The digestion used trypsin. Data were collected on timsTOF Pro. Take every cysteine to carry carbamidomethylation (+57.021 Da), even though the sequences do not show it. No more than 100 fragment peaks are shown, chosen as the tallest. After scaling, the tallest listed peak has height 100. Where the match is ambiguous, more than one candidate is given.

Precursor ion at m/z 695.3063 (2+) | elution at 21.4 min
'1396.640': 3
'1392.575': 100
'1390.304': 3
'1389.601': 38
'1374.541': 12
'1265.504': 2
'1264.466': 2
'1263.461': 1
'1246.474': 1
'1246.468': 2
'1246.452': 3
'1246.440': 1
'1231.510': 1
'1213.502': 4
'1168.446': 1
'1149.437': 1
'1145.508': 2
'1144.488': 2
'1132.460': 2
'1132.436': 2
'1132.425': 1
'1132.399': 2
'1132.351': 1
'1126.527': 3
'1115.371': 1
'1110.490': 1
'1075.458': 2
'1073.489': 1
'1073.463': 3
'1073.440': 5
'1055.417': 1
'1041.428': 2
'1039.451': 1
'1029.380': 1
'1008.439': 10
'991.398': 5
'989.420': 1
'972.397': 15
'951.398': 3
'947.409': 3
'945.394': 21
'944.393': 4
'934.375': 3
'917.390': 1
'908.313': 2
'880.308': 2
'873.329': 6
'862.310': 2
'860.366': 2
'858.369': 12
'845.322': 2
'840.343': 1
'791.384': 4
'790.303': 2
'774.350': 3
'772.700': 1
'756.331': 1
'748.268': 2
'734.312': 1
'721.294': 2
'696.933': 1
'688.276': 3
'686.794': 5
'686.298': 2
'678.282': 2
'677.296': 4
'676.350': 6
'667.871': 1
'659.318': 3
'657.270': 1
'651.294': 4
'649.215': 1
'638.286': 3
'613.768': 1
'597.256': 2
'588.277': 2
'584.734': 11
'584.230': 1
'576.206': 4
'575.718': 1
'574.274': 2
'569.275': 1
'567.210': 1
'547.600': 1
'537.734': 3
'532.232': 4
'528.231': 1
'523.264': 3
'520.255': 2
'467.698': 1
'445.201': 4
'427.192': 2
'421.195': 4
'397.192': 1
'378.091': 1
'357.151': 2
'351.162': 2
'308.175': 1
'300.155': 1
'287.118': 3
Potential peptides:
1) TGSAQSYGDFNSR - high, 99%
Precursor mass error: +1.7 ppm
Bonds covered: 7 of 12
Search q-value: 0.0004
Protein match: Fibroin 2C (A0A8K1W3I9)
Residues the ladder does not order: T1-G2, Y7-G8, F10-R13
Peak assignments: 427.192 = b5-H2O, 445.201 = b5, 523.264 = y4, 528.231 = y9-H2O^2, 532.232 = b6, 638.286 = y5, 677.296 = b7-H2O, 678.282 = b7-NH3, 686.298 = parent-H2O^2, 686.794 = parent-NH3^2, 734.312 = b8-H2O, 840.343 = y7-H2O, 858.369 = y7, 945.394 = y8, 1073.463 = y9, 1144.488 = y10, 1213.502 = y11-H2O, 1231.510 = y11, 1389.601 = parent